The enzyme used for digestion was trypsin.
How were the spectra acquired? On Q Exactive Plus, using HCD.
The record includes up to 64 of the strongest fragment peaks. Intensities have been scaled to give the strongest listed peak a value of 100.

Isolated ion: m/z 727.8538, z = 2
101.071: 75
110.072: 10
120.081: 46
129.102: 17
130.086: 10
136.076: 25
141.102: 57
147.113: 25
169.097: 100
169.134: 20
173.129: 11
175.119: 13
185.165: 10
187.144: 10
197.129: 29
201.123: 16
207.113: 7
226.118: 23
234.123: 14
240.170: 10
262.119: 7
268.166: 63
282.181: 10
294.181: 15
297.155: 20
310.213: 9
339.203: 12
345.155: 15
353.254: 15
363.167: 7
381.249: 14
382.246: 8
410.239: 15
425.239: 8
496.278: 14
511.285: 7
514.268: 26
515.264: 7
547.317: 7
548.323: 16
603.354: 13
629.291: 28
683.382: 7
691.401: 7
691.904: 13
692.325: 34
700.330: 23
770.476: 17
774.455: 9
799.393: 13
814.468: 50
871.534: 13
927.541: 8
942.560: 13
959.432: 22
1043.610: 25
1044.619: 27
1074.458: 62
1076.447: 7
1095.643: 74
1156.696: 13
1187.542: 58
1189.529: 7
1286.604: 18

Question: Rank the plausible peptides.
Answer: APVIDC[Carbamidomethyl]VAN[Deamidated]GYFK
Certainty: very high, 99%
Next best: -

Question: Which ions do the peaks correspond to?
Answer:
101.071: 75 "none"
110.072: 10 "none"
120.081: 46 "imm(F)"
129.102: 17 "y1-H2O"
130.086: 10 "y1-NH3"
136.076: 25 "imm(Y)"
141.102: 57 "a2"
147.113: 25 "y1"
169.097: 100 "b2"
169.134: 20 "internal-PV-CO"
173.129: 11 "none"
175.119: 13 "none"
185.165: 10 "none"
187.144: 10 "none"
197.129: 29 "internal-PV"
201.123: 16 "none"
207.113: 7 "none"
226.118: 23 "none"
234.123: 14 "none"
240.170: 10 "a3"
262.119: 7 "none"
268.166: 63 "b3"
282.181: 10 "none"
294.181: 15 "y2"
297.155: 20 "none"
310.213: 9 "internal-PVI"
339.203: 12 "none"
345.155: 15 "none"
353.254: 15 "a4"
363.167: 7 "none"
381.249: 14 "b4"
382.246: 8 "none"
410.239: 15 "none"
425.239: 8 "internal-PVID"
496.278: 14 "b5"
511.285: 7 "none"
514.268: 26 "y4"
515.264: 7 "none"
547.317: 7 "none"
548.323: 16 "none"
603.354: 13 "none"
629.291: 28 "y5"
683.382: 7 "none"
691.401: 7 "none"
691.904: 13 "none"
692.325: 34 "none"
700.330: 23 "y6"
770.476: 17 "none"
774.455: 9 "none"
799.393: 13 "y7"
814.468: 50 "none"
871.534: 13 "none"
927.541: 8 "none"
942.560: 13 "none"
959.432: 22 "y8"
1043.610: 25 "none"
1044.619: 27 "none"
1074.458: 62 "y9"
1076.447: 7 "none"
1095.643: 74 "none"
1156.696: 13 "none"
1187.542: 58 "y10"
1189.529: 7 "none"
1286.604: 18 "y11"

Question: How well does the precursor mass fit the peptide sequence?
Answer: Theoretical m/z = 727.8529, thus error = +1.3 ppm.

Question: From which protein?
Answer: Large ribosomal subunit protein P1 (WBGene00112026, A0A2A6BUJ0, Pristionchus pacificus), residues 97 to 109; number of other genes with the same peptide: 2.

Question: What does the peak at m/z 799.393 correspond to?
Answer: m/z 799.393: y7, the last 7 residues (VANGYFK), charge 1+.

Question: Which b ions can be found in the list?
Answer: b2, b3, b4 and b5.